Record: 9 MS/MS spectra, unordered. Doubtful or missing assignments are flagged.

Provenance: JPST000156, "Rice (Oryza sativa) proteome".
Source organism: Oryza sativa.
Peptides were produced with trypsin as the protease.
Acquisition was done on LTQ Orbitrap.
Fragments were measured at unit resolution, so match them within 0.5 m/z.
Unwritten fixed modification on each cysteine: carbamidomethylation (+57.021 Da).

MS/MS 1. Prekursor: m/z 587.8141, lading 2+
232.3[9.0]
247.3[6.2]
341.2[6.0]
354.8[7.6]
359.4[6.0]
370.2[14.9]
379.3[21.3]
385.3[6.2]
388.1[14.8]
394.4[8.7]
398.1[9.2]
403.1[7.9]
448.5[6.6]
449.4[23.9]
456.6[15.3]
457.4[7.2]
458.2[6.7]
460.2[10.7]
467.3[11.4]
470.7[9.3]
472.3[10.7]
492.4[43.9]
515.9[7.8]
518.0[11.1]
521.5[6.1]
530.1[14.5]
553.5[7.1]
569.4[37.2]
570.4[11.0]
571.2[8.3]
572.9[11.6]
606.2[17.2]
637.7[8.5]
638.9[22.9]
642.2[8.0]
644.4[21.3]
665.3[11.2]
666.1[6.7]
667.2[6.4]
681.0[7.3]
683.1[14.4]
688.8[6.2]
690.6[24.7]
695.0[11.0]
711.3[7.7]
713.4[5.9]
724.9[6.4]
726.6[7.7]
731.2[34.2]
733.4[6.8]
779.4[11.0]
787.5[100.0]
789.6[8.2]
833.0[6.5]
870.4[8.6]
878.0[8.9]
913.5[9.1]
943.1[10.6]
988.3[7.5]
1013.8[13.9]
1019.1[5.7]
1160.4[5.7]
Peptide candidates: {"GSDQPVVLFGR": "95%"}
PTMs: none
Theoretical neutral mass: 1173.6142 Da
Share of listed intensity explained: 34%
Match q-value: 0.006
Observed mass: 1173.614 Da
Stretches of unproven order: G1-S2, D3-Q4, G10-R11
Peak identities:
  232.3 y2
  379.3 y3
  492.4 y4
  690.6 y6
  787.5 y7
  394.4 y7++
  515.9 y9++
  388.1 b4
  370.2 b4-H2O
  467.3 b5-H2O
  665.3 b7-H2O
  779.4 b8-NH3

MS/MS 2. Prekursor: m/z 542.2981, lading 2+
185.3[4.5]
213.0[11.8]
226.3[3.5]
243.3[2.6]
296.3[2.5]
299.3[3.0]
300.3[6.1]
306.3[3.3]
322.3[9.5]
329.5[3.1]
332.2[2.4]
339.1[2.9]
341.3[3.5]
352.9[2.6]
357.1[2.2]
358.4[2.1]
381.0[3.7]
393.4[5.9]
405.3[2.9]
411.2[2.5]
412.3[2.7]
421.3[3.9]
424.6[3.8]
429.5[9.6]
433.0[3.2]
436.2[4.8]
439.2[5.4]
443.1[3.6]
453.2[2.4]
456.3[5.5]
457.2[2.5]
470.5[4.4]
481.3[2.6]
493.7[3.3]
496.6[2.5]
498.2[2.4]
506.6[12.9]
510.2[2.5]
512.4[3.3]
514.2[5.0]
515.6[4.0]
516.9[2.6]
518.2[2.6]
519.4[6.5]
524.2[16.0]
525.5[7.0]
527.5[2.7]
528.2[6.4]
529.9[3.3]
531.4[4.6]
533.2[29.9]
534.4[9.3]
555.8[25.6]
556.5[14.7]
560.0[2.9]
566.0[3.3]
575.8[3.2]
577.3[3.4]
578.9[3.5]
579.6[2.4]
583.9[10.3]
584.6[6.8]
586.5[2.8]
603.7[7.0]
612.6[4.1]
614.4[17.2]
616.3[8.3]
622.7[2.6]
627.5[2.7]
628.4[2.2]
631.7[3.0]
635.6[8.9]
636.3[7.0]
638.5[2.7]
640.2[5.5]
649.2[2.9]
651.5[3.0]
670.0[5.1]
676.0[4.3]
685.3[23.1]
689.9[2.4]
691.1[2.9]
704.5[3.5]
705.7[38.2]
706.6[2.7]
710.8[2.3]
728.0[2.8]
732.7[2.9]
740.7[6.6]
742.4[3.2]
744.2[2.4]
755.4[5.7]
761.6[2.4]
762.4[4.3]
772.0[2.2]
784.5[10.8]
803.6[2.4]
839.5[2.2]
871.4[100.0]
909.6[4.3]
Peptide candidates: {"VISVEYAFR": "90%"}
PTMs: none
Theoretical neutral mass: 1082.5760 Da
Share of listed intensity explained: 34%
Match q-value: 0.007
Observed mass: 1082.582 Da
Stretches of unproven order: V1-I2
Peak identities:
  322.3 y2
  393.4 y3
  556.5 y4
  685.3 y5
  784.5 y6
  871.4 y7
  213.0 b2
  300.3 b3
  762.4 b7
  909.6 b8
  533.2 p-H2O++

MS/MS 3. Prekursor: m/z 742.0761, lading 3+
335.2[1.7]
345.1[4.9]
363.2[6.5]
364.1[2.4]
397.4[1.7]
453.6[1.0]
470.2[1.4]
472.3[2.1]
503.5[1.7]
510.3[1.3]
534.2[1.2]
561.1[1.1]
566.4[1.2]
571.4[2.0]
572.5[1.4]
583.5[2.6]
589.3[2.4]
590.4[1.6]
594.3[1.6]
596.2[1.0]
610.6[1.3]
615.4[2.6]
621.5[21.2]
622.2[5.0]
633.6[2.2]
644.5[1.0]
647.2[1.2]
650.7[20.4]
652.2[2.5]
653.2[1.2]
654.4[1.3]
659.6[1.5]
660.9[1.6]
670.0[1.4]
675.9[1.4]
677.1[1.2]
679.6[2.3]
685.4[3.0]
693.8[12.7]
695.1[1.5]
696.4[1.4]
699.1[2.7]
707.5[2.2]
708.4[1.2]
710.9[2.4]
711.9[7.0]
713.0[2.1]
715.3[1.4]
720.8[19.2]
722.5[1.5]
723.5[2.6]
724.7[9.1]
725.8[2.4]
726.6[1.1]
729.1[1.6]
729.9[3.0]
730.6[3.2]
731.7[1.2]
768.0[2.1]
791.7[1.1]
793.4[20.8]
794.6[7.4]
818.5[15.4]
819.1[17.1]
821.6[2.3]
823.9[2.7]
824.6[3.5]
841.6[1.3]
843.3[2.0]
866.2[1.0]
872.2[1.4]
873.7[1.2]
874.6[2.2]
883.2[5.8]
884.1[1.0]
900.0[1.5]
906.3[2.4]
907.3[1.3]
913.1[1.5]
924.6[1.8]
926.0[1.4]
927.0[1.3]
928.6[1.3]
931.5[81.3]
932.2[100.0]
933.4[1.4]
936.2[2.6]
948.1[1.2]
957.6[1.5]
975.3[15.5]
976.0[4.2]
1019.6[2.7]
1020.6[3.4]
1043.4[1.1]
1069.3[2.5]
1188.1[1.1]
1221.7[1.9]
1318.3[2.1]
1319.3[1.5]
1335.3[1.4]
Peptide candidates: {"AGFSPEPATFSLLIPILASHR": "99%"}
PTMs: none
Theoretical neutral mass: 2223.2052 Da
Share of listed intensity explained: 43%
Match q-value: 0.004
Observed mass: 2223.206 Da
Stretches of unproven order: A1-F3, P7-L12, P15-I16, L17-R21
Peak identities:
  793.4 y7
  1019.6 y9
  818.5 y15++
  883.2 y16++
  931.5 y17++
  621.5 y17+++
  975.3 y18++
  363.2 b4
  589.3 b6
  821.6 b16++
  345.1 b4-H2O
  707.5 b14-H2O++
  650.7 y18+++ or b13-H2O++
  693.8 y19-H2O+++ or y19-NH3+++
  794.6 y7 13C

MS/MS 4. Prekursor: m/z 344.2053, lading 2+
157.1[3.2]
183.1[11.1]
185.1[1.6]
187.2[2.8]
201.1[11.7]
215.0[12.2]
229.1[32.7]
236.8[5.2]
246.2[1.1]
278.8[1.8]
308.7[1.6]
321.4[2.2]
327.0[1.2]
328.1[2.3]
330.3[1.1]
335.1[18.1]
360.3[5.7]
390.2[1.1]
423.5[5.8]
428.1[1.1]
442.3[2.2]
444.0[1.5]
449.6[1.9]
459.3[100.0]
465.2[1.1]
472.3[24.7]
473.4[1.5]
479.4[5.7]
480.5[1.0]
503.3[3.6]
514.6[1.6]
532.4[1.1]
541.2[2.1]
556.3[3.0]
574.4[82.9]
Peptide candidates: not identified
Observed mass: 686.396 Da

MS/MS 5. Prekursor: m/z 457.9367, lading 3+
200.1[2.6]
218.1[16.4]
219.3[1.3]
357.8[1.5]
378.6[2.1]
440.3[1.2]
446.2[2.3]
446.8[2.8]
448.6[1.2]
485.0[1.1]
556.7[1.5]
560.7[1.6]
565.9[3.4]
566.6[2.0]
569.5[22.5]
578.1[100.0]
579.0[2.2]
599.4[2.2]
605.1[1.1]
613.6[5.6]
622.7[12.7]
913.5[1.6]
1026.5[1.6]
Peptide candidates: {"QLESRLEKGIAK": "80%"}
Observed mass: 1370.788 Da
Peak identities:
  218.1 y2
  565.9 y10++
  622.7 y11++
  578.1 b10++
  200.1 y2-H2O

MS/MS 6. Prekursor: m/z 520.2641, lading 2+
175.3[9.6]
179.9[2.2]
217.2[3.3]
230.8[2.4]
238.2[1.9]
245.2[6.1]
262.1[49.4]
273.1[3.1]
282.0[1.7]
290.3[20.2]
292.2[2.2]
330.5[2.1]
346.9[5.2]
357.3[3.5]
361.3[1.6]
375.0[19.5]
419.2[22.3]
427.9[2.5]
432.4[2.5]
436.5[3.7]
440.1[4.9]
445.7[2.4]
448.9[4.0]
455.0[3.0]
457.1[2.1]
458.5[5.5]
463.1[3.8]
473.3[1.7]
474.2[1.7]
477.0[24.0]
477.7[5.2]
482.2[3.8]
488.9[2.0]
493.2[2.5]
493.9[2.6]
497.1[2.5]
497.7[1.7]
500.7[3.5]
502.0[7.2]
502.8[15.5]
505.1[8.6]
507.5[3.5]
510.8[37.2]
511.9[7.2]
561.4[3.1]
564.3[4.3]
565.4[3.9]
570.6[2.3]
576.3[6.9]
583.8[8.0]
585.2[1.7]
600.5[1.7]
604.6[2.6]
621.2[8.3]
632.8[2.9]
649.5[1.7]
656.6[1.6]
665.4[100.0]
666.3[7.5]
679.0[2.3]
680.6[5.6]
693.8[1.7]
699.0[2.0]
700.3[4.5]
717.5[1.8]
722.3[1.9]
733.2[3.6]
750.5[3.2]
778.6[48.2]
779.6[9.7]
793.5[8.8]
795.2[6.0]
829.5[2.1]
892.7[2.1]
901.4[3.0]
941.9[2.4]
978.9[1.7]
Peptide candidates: {"FNIFVEDR": "85%"}
PTMs: none
Theoretical neutral mass: 1038.5134 Da
Share of listed intensity explained: 59%
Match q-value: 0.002
Observed mass: 1038.514 Da
Stretches of unproven order: F1-N2, F4-V5
Peak identities:
  175.3 y1
  290.3 y2
  419.2 y3
  665.4 y5
  778.6 y6
  262.1 b2
  375.0 b3
  621.2 b5
  750.5 b6
  273.1 y2-NH3
  245.2 b2-NH3
  357.3 b3-H2O
  510.8 p-H2O++
  666.3 y5 13C
  779.6 y6 13C

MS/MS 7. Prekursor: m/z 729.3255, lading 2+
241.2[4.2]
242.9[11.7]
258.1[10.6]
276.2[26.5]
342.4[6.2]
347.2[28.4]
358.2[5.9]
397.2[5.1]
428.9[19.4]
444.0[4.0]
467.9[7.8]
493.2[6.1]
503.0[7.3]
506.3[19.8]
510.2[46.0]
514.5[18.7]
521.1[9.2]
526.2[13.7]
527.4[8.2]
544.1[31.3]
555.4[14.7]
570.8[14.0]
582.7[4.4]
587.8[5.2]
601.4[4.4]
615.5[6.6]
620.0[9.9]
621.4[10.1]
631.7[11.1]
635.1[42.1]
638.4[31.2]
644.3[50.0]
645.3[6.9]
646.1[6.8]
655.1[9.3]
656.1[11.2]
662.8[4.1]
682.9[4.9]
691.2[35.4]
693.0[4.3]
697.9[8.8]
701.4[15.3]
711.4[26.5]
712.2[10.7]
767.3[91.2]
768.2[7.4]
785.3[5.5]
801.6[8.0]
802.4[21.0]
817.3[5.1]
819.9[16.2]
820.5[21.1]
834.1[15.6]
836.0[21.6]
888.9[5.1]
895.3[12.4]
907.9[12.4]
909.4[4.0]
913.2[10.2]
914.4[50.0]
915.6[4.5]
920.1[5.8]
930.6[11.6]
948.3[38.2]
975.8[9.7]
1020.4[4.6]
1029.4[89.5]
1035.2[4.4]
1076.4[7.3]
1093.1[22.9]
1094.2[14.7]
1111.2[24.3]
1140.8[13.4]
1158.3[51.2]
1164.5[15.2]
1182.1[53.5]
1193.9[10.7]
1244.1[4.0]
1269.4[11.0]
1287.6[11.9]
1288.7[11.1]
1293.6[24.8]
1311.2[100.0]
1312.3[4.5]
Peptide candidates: {"GLQEDFEEYAEK": "90%"}
PTMs: none
Theoretical neutral mass: 1456.6358 Da
Share of listed intensity explained: 20%
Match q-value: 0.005
Observed mass: 1456.636 Da
Stretches of unproven order: G1-L2, Q3-E8, E11-K12
Peak identities:
  276.2 y2
  347.2 y3
  510.2 y4
  1287.6 y10
  644.3 y10++
  948.3 b8
  258.1 y2-H2O
  493.2 y4-NH3
  1269.4 y10-H2O
  526.2 b5-NH3
  1164.5 b10-H2O
  1293.6 b11-H2O
  1288.7 y10 13C

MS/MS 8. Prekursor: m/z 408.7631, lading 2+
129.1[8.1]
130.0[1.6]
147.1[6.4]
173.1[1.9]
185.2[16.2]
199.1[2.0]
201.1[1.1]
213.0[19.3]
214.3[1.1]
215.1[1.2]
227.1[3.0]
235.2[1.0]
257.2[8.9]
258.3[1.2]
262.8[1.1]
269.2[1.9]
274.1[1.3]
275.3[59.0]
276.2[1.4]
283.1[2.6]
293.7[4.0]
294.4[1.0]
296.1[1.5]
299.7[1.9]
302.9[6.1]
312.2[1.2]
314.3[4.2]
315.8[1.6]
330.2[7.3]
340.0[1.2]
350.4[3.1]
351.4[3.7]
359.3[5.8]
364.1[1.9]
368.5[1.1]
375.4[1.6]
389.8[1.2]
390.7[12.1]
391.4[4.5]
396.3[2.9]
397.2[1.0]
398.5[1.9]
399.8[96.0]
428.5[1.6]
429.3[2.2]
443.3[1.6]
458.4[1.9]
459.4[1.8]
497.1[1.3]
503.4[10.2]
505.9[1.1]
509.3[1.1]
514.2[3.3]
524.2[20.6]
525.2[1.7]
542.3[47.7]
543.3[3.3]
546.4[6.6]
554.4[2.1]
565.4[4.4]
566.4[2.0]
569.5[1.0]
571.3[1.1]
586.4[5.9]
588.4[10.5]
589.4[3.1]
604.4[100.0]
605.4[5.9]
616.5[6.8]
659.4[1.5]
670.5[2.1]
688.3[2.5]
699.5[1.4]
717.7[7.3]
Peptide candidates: {"VLTLDKK": "90%"}
PTMs: none
Theoretical neutral mass: 815.5117 Da
Share of listed intensity explained: 72%
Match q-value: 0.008
Observed mass: 815.512 Da
Stretches of unproven order: L4-D5
Peak identities:
  147.1 y1
  275.3 y2
  503.4 y4
  604.4 y5
  302.9 y5++
  717.7 y6
  359.3 y6++
  213.0 b2
  314.3 b3
  542.3 b5
  670.5 b6
  129.1 y1-H2O
  257.2 y2-H2O
  586.4 y5-H2O
  185.2 a2
  399.8 p-H2O++
  543.3 b5 13C
  605.4 y5 13C

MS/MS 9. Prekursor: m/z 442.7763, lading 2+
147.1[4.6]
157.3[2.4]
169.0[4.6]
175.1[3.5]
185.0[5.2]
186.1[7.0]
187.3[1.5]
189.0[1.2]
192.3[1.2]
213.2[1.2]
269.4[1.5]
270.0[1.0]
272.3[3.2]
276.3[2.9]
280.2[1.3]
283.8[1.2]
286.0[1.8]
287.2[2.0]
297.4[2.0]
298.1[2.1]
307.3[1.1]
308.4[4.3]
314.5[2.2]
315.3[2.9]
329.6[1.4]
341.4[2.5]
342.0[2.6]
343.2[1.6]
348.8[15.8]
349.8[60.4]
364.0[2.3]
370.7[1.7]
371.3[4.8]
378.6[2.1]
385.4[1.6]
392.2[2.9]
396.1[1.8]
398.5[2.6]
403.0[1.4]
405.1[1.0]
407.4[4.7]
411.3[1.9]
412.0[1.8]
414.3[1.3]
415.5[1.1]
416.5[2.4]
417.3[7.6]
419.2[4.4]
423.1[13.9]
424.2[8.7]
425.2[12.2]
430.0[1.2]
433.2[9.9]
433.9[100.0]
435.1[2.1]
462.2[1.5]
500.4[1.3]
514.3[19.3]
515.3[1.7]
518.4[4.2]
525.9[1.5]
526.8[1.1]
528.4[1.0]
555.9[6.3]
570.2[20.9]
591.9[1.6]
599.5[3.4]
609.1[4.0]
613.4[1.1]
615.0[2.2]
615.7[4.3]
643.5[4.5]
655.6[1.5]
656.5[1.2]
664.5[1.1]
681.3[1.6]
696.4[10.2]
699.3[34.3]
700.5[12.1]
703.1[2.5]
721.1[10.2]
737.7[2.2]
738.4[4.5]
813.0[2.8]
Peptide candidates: {"AITPIIEK": "30%"}
Observed mass: 883.538 Da
Peak identities:
  147.1 y1
  276.3 y2
  599.5 y5
  185.0 b2
  738.4 b7
  371.3 y3-H2O
  433.9 p-H2O++